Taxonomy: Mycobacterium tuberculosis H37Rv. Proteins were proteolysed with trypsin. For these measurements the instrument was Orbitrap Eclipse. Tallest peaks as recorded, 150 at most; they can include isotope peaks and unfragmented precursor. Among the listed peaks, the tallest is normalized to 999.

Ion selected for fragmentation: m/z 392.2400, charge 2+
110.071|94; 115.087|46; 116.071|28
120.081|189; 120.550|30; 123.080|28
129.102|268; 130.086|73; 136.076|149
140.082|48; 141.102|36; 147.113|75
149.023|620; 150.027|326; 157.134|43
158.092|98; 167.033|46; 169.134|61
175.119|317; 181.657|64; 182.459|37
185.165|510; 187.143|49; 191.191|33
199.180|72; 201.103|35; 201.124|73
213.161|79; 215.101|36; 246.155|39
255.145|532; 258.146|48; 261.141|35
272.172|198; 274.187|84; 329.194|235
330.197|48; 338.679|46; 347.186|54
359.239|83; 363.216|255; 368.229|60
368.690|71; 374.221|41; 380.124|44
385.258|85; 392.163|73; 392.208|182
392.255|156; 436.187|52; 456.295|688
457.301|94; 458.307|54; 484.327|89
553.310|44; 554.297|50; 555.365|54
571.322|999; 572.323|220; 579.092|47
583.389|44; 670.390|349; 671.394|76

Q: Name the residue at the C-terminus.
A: Arginine, written R.

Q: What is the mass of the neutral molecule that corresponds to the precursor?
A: 782.465 Da. Working: subtract the proton mass 1.00728 from the m/z, then multiply by 2.

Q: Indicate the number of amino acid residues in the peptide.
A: Length: 7 residues.

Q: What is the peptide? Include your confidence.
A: IVDALPR
ID confidence: 95%
Alternatives: -

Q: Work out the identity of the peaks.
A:
- y1-NH3, 158.09
- y1, 175.12
- a2, 185.17
- b2, 213.16
- internal VD, 215.10
- y2-NH3, 255.15
- y2, 272.17
- y3-NH3, 368.23
- y3, 385.26
- y4, 456.30
- y4 13C, 457.30
- y4 13C2, 458.31
- y5-H2O, 553.31
- y5-NH3, 554.30
- y5, 571.32
- y5 13C, 572.32
- y6, 670.39
- y6 13C, 671.39